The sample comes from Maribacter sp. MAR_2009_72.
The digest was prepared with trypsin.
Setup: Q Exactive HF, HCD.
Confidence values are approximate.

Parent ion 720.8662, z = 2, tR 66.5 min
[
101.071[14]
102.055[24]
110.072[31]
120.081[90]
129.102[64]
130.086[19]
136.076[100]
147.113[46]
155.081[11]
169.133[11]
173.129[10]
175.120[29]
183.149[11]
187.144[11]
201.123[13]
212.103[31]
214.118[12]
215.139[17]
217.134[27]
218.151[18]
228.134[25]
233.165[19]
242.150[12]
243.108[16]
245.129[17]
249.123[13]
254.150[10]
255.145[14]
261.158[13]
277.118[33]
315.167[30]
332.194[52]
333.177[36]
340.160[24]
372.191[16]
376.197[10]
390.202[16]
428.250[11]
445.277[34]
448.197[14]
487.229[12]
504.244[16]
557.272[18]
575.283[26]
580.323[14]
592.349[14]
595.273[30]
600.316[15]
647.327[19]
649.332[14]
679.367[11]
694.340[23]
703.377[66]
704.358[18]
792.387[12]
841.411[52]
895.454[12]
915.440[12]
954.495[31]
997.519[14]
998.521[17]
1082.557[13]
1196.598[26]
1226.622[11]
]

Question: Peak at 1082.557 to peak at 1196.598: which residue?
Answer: gap=114.041; residue=asparagine (N); residue mass=114.043

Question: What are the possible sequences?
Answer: FPNQLFVFDGEK
Est. probability: 90%
Alternatives: n/a

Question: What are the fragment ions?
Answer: 120.081 immonium F | 129.102 y1-H2O | 841.411 y7 | 147.113 y1 | 333.177 y3 | 954.495 y8 | 315.167 y3-H2O | 595.273 y5 | 217.134 a2 | 1196.598 y10 | 340.160 int(PNQ) | 102.055 immonium E | 694.340 y6 | 647.327 y11++ | 130.086 y1-NH3 | 245.129 b2 | 600.316 b5 | 101.071 immonium Q | 1082.557 y9 | 487.229 b4

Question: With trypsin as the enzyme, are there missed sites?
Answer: No missed cleavages.

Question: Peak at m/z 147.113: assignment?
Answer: The ion observed at m/z 147.113 is y1. It represents the last residue (K), charge 1+.

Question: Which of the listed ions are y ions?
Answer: y1, y3, y5, y6, y7, y8, y9, y10 and y11.